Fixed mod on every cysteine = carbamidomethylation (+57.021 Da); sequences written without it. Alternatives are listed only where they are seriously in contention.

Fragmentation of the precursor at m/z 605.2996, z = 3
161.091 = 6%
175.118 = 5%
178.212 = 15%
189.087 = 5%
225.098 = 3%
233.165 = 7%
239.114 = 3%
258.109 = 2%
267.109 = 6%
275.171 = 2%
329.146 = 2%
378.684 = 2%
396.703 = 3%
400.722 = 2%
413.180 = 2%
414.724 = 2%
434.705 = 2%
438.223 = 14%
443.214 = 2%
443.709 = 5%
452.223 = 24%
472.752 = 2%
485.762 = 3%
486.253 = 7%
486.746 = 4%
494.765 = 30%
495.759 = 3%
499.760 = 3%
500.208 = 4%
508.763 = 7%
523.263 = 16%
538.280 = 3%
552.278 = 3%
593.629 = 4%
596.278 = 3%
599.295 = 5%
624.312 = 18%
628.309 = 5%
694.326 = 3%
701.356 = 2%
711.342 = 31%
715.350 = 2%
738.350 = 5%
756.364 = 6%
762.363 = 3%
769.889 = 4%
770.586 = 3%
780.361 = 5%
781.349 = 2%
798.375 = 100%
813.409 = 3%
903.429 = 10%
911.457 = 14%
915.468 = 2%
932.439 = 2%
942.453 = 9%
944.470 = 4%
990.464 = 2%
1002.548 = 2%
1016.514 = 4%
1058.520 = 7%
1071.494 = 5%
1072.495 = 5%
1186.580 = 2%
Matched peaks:
161.09  a2+
175.12  y1+
189.09  b2+
225.10  internal SH
258.11  b3-H2O+
378.68  b7++
413.18  b4+
443.21  b8-H2O++
443.71  b8-NH3++
452.22  y3+
499.76  b9-H2O++
500.21  b5+
508.76  b9++
523.26  y4+
552.28  b10++
599.30  precursor-H2O+++
624.31  y5+
628.31  b6+
694.33  y6-NH3+
701.36  y12++
711.34  y6+
738.35  b7-H2O+
756.36  b7+
769.89  y13++
780.36  y7-H2O+
781.35  y7-NH3+
798.38  y7+
813.41  y14++
903.43  b8+
911.46  y8+
1016.51  b9+
1058.52  y9+
1186.58  y10+
Assignment: TSSHSKQFISSTAYNR 0.99
Molecular formula: C77H120N24O27
Calculated monoisotopic mass: 1812.8755 Da
Share of listed intensity explained: 67%
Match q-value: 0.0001
Neutral mass: 1812.877 Da
Stretches of unproven order: T1-S2, Y14-N15

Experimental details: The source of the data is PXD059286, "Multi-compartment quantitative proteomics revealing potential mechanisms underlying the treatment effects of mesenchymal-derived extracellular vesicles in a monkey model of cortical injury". The sample is from Macaca mulatta. Sample details: material: depleted plasma; health: cortical injury of primary motor cortex; time: 14 days after injury (before second infusion). Proteins were proteolysed with trypsin. Instrument and fragmentation method: Orbitrap Fusion Lumos, HCD.